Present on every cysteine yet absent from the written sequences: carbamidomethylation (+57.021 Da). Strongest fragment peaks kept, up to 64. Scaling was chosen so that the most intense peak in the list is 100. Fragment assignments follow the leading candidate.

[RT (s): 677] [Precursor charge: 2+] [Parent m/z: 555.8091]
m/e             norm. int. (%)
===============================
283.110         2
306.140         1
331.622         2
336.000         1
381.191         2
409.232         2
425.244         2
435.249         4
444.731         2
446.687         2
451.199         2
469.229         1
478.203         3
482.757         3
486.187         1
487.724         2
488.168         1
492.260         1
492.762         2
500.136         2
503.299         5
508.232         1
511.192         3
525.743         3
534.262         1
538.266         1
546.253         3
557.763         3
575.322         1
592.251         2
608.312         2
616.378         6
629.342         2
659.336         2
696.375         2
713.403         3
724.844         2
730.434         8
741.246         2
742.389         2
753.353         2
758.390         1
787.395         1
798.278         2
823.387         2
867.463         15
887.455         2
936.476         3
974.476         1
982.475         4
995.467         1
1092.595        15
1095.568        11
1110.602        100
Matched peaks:
381.191  b3
425.244  y7-H2O^2
478.203  b4-NH3
482.757  y8-H2O^2
503.299  y4
608.312  b5
616.378  y5
713.403  y6-NH3
730.434  y6
867.463  y7
936.476  b8
1110.602  prec
Potential peptides:
#1 KDHNLTLNR - near certain, 99%
Mods: none
Chemical formula: C46H79N17O15
Error: +8.5 ppm
Share of listed intensity explained: 60%
Backbone bonds with an ion: 5 of 8
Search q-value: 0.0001
Precursor neutral mass: 1109.604 Da

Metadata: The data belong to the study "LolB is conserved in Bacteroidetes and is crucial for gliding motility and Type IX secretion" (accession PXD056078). Sampled organism(s): Flavobacterium johnsoniae. Digestion of the proteins employed trypsin. Recorded on timsTOF Pro.